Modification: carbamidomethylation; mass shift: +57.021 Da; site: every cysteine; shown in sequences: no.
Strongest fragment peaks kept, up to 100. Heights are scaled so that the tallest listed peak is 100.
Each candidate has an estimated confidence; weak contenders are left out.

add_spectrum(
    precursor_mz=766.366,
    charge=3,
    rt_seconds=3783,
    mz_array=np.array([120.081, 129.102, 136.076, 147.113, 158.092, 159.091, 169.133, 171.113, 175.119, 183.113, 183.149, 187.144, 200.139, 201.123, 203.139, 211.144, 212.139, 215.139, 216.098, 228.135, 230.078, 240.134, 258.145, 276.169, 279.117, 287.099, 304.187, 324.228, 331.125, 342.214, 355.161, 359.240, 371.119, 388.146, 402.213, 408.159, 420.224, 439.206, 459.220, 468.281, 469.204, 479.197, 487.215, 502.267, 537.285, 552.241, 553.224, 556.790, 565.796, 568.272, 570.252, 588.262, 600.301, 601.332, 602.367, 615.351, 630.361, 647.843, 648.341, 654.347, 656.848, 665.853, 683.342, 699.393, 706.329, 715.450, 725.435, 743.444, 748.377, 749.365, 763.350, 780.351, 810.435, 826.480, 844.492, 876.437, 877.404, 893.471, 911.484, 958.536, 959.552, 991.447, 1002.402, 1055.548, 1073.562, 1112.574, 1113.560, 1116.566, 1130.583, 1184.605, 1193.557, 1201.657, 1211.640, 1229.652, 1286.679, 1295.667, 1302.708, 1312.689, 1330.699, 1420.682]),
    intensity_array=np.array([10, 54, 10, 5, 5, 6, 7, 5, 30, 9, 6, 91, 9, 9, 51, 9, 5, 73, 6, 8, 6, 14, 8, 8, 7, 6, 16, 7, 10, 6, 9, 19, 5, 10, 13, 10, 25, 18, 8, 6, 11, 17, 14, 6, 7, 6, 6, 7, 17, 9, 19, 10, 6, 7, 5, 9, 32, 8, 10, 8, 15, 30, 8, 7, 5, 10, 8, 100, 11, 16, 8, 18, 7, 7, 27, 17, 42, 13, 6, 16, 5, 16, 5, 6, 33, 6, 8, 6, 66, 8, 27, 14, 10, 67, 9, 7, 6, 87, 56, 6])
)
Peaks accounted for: 877.404 -> y7 | 175.119 -> y1 | 1193.557 -> b10 | 780.351 -> y6 | 439.206 -> y7^2 | 876.437 -> b7 | 991.447 -> y8 | 120.081 -> imm F | 136.076 -> imm Y | 568.272 -> y4 | 276.169 -> y2 | 763.350 -> b6 | 1420.682 -> b12 | 159.091 -> imm W | 706.329 -> b5 | 158.092 -> y1-NH3
Putative peptide: SRFEWGLTTDINPPDYETR (prob. 99%)
Mods: none | Calculated mass: 2296.0760 Da | Share of listed intensity explained: 14% | Bond coverage: 10 of 18 | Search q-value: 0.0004 | Neutral mass: 2296.076 Da

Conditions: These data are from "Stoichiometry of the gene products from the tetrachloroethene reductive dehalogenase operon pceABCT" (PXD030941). Sample from Dehalobacter restrictus. The sample was digested using trypsin. Instrument and fragmentation method: Orbitrap Exploris 480, HCD.